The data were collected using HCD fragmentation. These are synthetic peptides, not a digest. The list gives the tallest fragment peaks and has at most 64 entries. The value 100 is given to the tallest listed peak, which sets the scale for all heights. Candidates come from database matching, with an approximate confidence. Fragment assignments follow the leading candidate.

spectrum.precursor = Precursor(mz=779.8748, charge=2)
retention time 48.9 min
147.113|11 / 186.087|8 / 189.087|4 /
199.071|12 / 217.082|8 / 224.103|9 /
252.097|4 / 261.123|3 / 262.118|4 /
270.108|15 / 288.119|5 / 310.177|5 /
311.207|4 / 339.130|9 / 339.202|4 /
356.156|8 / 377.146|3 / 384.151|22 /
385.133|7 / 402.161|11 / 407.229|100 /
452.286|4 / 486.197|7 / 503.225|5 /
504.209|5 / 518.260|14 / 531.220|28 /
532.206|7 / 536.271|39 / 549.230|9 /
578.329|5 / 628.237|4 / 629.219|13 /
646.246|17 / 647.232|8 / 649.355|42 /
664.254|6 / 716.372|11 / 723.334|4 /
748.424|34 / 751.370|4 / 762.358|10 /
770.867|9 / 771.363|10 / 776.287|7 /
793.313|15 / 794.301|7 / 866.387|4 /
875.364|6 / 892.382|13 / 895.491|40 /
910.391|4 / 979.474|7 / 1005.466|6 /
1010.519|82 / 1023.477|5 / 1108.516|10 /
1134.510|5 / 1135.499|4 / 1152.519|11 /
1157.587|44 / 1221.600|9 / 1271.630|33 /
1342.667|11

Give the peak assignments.
147.11 (y1 +K), 310.18 (y2 +Y), 407.23 (y3 +P), 536.27 (y4 +E), 649.36 (y5 +L), 748.42 (y6 +V), 895.49 (y7 +F), 1010.52 (y8 +D), 1157.59 (y9 +F), 1271.63 (y10 +N), 1342.67 (y11 +A), 217.08 (b2 +ES), 288.12 (b3 +A), 402.16 (b4 +N), 549.23 (b5 +F), 664.25 (b6 +D), 910.39 (b8 +FV), 1023.48 (b9 +L), 1152.52 (b10 +E), 518.26 (y4-H2O), 199.07 (b2-H2O), 270.11 (b3-H2O), 384.15 (b4-H2O), 385.13 (b4-NH3), 531.22 (b5-H2O), 532.21 (b5-NH3), 646.25 (b6-H2O), 647.23 (b6-NH3), 793.31 (b7-H2O), 794.30 (b7-NH3), 892.38 (b8-H2O), 1005.47 (b9-H2O), 1134.51 (b10-H2O), 1135.50 (b10-NH3), 189.09 (a2), 770.87 (parent-H2O(2+)), 771.36 (parent-NH3(2+)), 186.09 (internal AN), 261.12 (internal PY), 262.12 (internal NF), 377.15 (internal NFD)

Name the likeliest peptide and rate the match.
ESANFDFVLEPYK
Posterior probability: 99%
Not ruled out: none in contention

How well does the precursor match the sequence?
m/z calculated: 779.8748. Resulting error: 0.0 ppm.

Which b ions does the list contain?
b2, b3, b4, b5, b6, b8, b9 and b10.

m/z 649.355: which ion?
The signal at m/z 649.355 is annotated y5: the last 5 residues (LEPYK), charge 1+.

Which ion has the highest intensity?
The peak at m/z 407.229 is y3: the last 3 residues (PYK), charge 1+.